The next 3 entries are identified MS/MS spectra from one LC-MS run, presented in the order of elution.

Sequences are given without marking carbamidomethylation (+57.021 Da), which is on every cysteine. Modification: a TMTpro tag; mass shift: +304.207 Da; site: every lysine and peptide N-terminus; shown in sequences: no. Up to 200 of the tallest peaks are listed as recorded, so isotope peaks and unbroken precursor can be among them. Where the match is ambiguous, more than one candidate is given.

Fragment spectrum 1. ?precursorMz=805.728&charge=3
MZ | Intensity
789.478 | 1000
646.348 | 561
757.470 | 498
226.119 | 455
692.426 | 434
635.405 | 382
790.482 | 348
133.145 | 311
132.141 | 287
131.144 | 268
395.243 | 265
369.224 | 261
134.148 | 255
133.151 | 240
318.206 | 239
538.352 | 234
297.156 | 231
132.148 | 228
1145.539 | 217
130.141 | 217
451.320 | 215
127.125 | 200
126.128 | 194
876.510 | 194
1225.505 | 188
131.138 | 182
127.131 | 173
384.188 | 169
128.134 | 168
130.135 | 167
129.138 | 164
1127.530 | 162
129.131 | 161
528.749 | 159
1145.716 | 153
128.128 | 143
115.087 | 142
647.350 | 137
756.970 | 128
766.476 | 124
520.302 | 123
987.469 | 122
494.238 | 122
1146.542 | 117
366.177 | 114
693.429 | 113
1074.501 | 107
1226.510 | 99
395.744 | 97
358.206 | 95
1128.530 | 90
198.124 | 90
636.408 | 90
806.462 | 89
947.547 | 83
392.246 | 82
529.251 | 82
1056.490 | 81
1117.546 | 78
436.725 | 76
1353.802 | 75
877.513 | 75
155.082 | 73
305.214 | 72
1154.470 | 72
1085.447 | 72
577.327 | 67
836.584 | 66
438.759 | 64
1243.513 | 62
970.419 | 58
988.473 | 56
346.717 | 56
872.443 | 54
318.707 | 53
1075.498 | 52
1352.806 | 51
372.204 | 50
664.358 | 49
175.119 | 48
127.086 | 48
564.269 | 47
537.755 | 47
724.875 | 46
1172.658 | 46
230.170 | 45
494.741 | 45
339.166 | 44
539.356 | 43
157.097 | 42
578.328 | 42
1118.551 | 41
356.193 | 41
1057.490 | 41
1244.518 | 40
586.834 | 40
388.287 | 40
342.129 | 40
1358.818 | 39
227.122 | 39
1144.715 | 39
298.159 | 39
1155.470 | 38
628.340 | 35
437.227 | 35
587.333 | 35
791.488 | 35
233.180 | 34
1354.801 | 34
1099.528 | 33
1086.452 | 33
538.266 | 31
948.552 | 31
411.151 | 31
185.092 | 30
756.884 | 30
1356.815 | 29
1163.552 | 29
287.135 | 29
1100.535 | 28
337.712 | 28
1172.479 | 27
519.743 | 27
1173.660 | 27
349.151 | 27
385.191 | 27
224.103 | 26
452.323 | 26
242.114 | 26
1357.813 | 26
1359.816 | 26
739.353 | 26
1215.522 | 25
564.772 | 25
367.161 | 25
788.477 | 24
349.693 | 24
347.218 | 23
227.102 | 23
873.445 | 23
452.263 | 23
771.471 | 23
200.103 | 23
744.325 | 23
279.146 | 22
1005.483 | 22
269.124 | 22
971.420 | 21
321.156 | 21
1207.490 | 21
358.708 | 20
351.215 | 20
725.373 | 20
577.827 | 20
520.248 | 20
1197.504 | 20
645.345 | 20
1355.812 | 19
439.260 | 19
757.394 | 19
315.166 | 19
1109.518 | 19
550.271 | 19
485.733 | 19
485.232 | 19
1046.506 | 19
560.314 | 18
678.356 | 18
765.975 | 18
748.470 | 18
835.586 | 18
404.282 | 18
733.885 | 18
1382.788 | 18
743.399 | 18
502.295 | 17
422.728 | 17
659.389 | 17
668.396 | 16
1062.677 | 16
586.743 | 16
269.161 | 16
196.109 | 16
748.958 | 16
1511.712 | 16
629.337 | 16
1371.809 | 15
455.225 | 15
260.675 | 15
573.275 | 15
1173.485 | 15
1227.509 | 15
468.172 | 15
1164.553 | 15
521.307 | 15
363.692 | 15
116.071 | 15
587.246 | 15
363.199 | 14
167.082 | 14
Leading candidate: SQGS[Phospho]PEDSAPQASPGPSK 99%
Modified residues: phosphorylation on S4; Theoretical neutral mass: 2414.1612 Da; Matched intensity: 72%; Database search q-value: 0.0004; Residues whose order the peaks leave open: P5-E6, P10-Q11
Fragment assignments: tag reporter (126.128), int. PG-CO (127.086), tag reporter (127.125), tag reporter (127.131), tag reporter (128.128), tag reporter (128.134), tag reporter (129.131), tag reporter (129.138), tag reporter (130.135), tag reporter (130.141), tag reporter (131.138), tag reporter (131.144), tag reporter (132.141), tag reporter (132.148), tag reporter (133.145), tag reporter (133.151), tag reporter (134.148), int. PG (155.082), int. SP-CO (157.097), int. SP-H2O (167.082), int. SP (185.092), int. PQ-CO (198.124), int. QA (200.103), int. SPG-H2O (224.103), int. PQ (226.119), int. PE (227.102), int. PQ M+1 (227.122), int. SPG (242.114), y2-H2O++ (260.675), int. QAS-H2O (269.124), int. QAS (287.135), int. APQ (297.156), int. APQ M+1 (298.159), whole tag (305.214), y3++ (318.206), y3++ M+1 (318.707), y4-H2O++ (337.712), int. SPGP (339.166), int. PED (342.129), y4++ (346.717), y4++ M+1 (347.218), int. SAPQ (384.188), int. SAPQ M+1 (385.191), b1 (392.246), y5++ (395.243), y5++ M+1 (395.744), y6++ (438.759), y6++ M+1 (439.260), y1 (451.320), y1 M+1 (452.323), b2-H2O (502.295), b2 (520.302), b2 M+1 (521.307), y2 (538.352), y2 M+1 (539.356), b3 (577.327), b3 M+1 (578.328), y9++ (586.834), y9++ M+1 (587.333), y3 (635.405), y3 M+1 (636.408), b4-H3PO4 (646.348), b4-H3PO4 M+1 (647.350), y4 (692.426), y4 M+1 (693.429), b5-H3PO4 (743.399), b4 (744.325), y5-H2O (771.471), y5 (789.478), y5 M+1 (790.482), y5 M+2 (791.488), b6-H3PO4 (872.443), b6-H3PO4 M+1 (873.445), y6 (876.510), y6 M+1 (877.513), y7 (947.547), y7 M+1 (948.552), b6 (970.419), b6 M+1 (971.420), b7-H3PO4 (987.469), b7-H3PO4 M+1 (988.473), b8-H3PO4 (1074.501), b8-H3PO4 M+1 (1075.498), b7 (1085.447), b7 M+1 (1086.452), b9-H3PO4 (1145.539), b9-H3PO4 M+1 (1146.542), b8-H2O (1154.470), b8-H2O M+1 (1155.470), b8 (1172.479), y9 (1172.658), b8 M+1 (1173.485), y9 M+1 (1173.660), a9 (1215.522), b9-H2O (1225.505), b9-H2O M+1 (1226.510), b9-H2O M+2 (1227.509), b9 (1243.513), b9 M+1 (1244.518)

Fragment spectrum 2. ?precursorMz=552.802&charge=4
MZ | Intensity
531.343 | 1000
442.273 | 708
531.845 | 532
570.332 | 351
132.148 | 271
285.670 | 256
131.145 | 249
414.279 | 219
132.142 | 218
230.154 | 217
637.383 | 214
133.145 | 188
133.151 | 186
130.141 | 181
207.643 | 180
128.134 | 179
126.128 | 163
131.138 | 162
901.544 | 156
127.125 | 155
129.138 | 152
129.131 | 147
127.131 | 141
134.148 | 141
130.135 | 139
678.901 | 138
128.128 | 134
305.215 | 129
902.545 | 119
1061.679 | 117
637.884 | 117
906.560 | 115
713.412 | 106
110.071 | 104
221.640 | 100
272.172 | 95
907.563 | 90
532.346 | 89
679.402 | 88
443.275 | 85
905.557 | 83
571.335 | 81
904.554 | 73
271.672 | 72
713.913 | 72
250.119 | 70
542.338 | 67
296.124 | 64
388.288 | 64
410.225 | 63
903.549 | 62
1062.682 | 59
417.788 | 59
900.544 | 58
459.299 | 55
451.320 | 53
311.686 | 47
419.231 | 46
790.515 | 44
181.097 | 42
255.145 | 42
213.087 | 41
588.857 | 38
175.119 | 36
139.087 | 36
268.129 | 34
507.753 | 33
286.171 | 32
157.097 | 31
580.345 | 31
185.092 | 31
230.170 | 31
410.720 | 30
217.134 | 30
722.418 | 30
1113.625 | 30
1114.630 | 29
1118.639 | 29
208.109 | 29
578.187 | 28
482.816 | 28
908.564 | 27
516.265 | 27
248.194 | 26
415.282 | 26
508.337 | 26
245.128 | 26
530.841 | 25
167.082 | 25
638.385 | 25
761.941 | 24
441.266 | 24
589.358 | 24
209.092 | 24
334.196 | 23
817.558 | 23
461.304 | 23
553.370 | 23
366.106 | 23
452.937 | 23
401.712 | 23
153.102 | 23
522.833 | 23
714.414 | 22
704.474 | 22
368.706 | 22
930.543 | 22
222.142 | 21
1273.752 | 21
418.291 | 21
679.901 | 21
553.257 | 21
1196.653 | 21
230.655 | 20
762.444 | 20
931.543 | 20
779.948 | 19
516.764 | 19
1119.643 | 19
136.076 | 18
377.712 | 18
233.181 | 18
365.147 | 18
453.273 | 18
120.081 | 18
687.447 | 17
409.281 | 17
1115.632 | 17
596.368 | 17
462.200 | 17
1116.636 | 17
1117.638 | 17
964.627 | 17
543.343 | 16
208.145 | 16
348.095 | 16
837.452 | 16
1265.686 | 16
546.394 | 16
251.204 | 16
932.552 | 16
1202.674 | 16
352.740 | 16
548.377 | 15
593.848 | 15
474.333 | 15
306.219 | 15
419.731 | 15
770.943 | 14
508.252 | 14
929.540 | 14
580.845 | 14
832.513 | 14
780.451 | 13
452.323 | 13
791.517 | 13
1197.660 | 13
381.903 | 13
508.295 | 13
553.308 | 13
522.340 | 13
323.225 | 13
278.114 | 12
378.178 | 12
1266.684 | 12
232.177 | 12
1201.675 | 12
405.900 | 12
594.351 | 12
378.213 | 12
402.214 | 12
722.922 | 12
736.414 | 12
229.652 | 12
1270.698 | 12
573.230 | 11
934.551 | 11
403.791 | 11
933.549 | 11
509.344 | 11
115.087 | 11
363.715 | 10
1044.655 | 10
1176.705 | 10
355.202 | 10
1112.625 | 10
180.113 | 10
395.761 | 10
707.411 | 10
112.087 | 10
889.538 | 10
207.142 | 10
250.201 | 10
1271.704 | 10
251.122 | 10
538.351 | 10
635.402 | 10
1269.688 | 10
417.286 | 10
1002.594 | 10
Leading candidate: HQPST[Phospho]PDPFLKPR 95%
Modified residues: phosphorylation on T5; Theoretical neutral mass: 2207.1749 Da; Matched intensity: 71%; Residues whose order the peaks leave open: none
Fragment assignments: immonium H (110.071), immonium R-NH3 (112.087), immonium F (120.081), tag reporter (126.128), tag reporter (127.125), tag reporter (127.131), tag reporter (128.128), tag reporter (128.134), tag reporter (129.131), tag reporter (129.138), tag reporter (130.135), tag reporter (130.141), tag reporter (131.138), tag reporter (131.145), tag reporter (132.142), tag reporter (132.148), tag reporter (133.145), tag reporter (133.151), tag reporter (134.148), int. PS-CO (157.097), int. PS-H2O (167.082), y1 (175.119), int. PS (185.092), int. PD (213.087), int. PF-CO (217.134), b1++ (221.640), b1++ M+1 (222.142), int. PF (245.128), y2-NH3 (255.145), y2 (272.172), b2++ (285.670), b2++ M+1 (286.171), whole tag (305.215), whole tag M+1 (306.219), b3++ (334.196), int. PST[Phospho]-H2O (348.095), y3++ (352.740), int. PST[Phospho] (366.106), b4-H2O++ (368.706), b4++ (377.712), b4++ M+1 (378.213), y4++ (409.281), a1 (414.279), a1 M+1 (415.282), b5-H3PO4++ (419.231), b5-H3PO4++ M+1 (419.731), b1 (442.273), b1 M+1 (443.275), y5++ (482.816), y6-NH3++ (522.833), y6++ (531.343), y6++ M+1 (531.845), y6++ M+2 (532.346), a2 (542.338), a2 M+1 (543.343), int. LK (546.394), b2 (570.332), b2 M+1 (571.335), int. PST[Phospho]PD (578.187), y7-NH3++ (580.345), y7-NH3++ M+1 (580.845), y7++ (588.857), y7++ M+1 (589.358), y8++ (637.383), y8++ M+1 (637.884), y8++ M+2 (638.385), y9-H3PO4++ (678.901), y9-H3PO4++ M+1 (679.402), y9-H3PO4++ M+2 (679.901), y3-NH3 (687.447), y3 (704.474), y10-H3PO4++ (722.418), y10-H3PO4++ M+1 (722.922), y11-H3PO4++ (770.943), int. PFLK (790.515), int. PFLK M+1 (791.517), y4 (817.558), b5-H3PO4 (837.452), y5 (964.627), int. PDPFLK (1002.594), y6-NH3 (1044.655), y6 (1061.679), y6 M+1 (1062.682), y7 (1176.705), y8 (1273.752)

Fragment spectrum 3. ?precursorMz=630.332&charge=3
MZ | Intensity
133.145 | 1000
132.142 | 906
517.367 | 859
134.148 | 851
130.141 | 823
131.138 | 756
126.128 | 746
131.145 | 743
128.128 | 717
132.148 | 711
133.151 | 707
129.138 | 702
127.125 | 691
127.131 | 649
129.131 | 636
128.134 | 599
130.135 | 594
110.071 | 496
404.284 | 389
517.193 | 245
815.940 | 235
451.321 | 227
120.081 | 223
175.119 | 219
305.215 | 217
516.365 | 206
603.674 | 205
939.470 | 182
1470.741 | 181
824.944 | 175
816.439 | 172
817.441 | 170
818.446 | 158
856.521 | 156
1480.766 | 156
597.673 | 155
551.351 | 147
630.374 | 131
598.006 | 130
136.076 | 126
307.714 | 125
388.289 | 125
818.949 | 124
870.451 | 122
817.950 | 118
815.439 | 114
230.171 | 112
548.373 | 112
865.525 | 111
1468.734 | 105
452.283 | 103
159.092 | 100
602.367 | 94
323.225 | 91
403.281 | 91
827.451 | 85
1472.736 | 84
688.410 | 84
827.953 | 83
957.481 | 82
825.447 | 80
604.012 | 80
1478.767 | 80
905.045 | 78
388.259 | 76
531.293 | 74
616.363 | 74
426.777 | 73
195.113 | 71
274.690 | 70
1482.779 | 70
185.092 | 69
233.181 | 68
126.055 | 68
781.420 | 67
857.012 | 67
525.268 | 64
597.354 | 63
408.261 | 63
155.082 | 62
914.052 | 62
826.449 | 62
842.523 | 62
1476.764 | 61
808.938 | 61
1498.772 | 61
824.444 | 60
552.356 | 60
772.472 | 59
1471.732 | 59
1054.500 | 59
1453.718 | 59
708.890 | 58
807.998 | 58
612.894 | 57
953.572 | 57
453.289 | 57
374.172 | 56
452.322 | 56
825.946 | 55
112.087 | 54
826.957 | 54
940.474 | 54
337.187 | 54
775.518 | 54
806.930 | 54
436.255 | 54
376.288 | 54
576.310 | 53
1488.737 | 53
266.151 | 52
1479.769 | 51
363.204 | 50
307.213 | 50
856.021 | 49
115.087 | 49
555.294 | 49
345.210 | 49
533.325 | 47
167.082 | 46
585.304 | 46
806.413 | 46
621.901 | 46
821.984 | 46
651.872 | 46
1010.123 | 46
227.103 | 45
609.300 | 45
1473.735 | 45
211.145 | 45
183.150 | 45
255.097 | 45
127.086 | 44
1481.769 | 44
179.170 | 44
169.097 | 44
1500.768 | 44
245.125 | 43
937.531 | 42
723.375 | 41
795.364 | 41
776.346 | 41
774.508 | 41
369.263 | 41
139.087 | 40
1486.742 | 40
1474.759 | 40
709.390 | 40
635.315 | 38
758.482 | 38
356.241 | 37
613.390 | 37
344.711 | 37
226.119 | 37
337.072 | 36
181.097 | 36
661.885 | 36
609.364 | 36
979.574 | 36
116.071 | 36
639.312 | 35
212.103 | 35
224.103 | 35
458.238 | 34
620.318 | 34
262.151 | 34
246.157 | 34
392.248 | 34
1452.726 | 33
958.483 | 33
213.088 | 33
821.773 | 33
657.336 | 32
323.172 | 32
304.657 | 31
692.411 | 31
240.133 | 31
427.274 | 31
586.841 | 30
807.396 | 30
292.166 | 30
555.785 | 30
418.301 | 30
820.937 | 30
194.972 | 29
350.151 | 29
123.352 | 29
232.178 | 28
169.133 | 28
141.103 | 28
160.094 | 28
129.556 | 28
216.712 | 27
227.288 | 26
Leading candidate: KDS[Phospho]FFSNISR 90%
Modified residues: phosphorylation on S3; Theoretical neutral mass: 1887.9741 Da; Matched intensity: 53%; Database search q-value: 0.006; Residues whose order the peaks leave open: S6-I8
Fragment assignments: immonium R-NH3 (112.087), immonium F (120.081), tag reporter (126.128), tag reporter (127.125), tag reporter (127.131), tag reporter (128.128), tag reporter (128.134), tag reporter (129.131), tag reporter (129.138), tag reporter (130.135), tag reporter (130.141), tag reporter (131.138), tag reporter (131.145), tag reporter (132.142), tag reporter (132.148), tag reporter (133.145), tag reporter (133.151), tag reporter (134.148), y1 (175.119), y2-NH3 (245.125), y2 (262.151), whole tag (305.215), b1++ (369.263), b2++ (426.777), y5 (576.310), parent-H3PO4+++ (597.673), parent-H3PO4+++ M+1 (598.006), b6-H3PO4++ (651.872), b5++ (657.336), b7-H3PO4++ (708.890), b7-H3PO4++ M+1 (709.390), y6 (723.375), b9-H3PO4++ (808.938), y7 (870.451), y8-H3PO4 (939.470), y8-H3PO4 M+1 (940.474), y9-H3PO4 (1054.500)

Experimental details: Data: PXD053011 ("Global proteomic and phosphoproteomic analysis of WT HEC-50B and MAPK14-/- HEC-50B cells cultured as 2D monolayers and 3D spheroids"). Species: Homo sapiens. Experimental condition: strain: HEC-50B; material: cells; time: 12 days culture; extract: phosphopeptides (Fe-NTA enrichment); mixed conditions: wild type and MAPK14 knockout, 2D monolayer and 3D spheroid; fraction: 2. Protein digestion was performed with trypsin. The mass spectrometer used was Orbitrap Exploris 480, with HCD as the fragmentation method.